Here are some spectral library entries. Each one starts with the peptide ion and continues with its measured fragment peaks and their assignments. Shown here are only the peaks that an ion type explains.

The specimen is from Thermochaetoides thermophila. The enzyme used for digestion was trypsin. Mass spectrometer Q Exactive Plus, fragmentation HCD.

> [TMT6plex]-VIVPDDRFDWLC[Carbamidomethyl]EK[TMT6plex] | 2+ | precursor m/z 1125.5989
(230.1697, 100) [tag ion] (301.2428, 15) [a1+] (329.2373, 42) [b1+] (376.2738, 39) [y1+] (414.3267, 9) [a2+] (442.3209, 45) [b2+]
(513.3961, 12) [a3+] (541.3903, 39) [b3+] (665.3510, 14) [y3+] (691.8550, 11) [y8++] (749.3705, 22) [y9++] (749.8700, 32) [y9++ M+1]
(753.4702, 19) [b5+] (868.4949, 14) [b6+] (964.5123, 34) [y5+] (1117.0941, 25) [p-NH3++] (1117.5907, 43) [p-NH3++ M+1] (1286.6947, 25) [b9+]
(1287.6993, 29) [b9+ M+1] (1382.7075, 8) [y8+] (1383.7028, 10) [y8+ M+1] (1384.7090, 10) [y8+ M+2] (1497.7295, 10) [y9+] (1498.7283, 14) [y9+ M+1]
Estimated confidence: firm, 99%

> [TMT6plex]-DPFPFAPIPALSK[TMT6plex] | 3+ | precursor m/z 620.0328
(120.0805, 3) [F immonium] (141.1019, 10) [internal AP-CO] (169.0967, 20) [internal AP] (183.1488, 14) [internal PI-CO] (211.1436, 4) [internal PI] (217.1330, 2) [internal PF-CO]
(230.1696, 7) [tag ion] (245.1278, 3) [internal PF] (282.1803, 5) [internal API] (316.1646, 5) [internal PFA] (345.1960, 8) [b1+] (372.7433, 27) [y5++]
(376.2745, 13) [y1+] (442.2491, 3) [b2+] (463.3065, 35) [y2+] (561.3226, 4) [a3+] (576.3907, 34) [y3+] (589.3169, 51) [b3+]
(647.4278, 23) [y4+] (726.4715, 2) [y5-H2O+] (744.4804, 100) [y5+] (805.4432, 8) [a5+] (833.4385, 27) [b5+] (857.5635, 3) [y6+]
(876.4806, 10) [a6+] (904.4749, 71) [b6+] (954.6169, 7) [y7+] (1001.5276, 5) [b7+] (1086.6160, 6) [a8+] (1114.6112, 13) [b8+]
Estimated confidence: firm, 99%